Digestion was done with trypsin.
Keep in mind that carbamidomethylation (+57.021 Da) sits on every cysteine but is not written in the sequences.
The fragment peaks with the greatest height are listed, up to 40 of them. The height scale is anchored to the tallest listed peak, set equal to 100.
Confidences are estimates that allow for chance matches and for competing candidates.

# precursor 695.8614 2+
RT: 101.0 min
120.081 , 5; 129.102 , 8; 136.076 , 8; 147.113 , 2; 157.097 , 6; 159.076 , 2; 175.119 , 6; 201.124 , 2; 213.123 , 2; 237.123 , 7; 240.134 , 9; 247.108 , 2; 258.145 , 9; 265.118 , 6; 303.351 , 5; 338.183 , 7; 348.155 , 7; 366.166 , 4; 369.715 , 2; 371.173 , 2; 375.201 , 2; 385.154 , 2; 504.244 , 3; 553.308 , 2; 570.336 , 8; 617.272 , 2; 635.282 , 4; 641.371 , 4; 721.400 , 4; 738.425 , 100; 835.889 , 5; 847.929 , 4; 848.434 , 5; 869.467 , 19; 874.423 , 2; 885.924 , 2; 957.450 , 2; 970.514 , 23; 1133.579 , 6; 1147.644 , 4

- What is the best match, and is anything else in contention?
  #1 GVTYTMPAPLANR: very strong, 99%

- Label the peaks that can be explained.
  a2 at 129.10, immonium Y at 136.08, b2 at 157.10, y1 at 175.12, int(VT) at 201.12, int(TY-CO) at 237.12, b3-H2O at 240.13, int(TY-H2O) at 247.11, b3 at 258.15, int(TY) at 265.12, int(TYT-H2O) at 348.16, int(TYT) at 366.17, y7 2+ at 369.72, b5-H2O at 504.24, y5-NH3 at 553.31, y5 at 570.34, b6-H2O at 635.28, y6 at 641.37, y7-NH3 at 721.40, y7 at 738.43, y8 at 869.47, y9 at 970.51, y10 at 1133.58

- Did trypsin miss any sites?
  It has none.

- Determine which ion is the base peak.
  The peak at m/z 738.425 comes from y7, that is, the last 7 residues (PAPLANR), charge 1+.

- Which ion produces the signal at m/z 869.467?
  The peak at m/z 869.467 comes from y8, that is, the last 8 residues (MPAPLANR), charge 1+.

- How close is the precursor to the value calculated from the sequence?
  The calculated m/z is 695.8610, so the error is +0.6 ppm.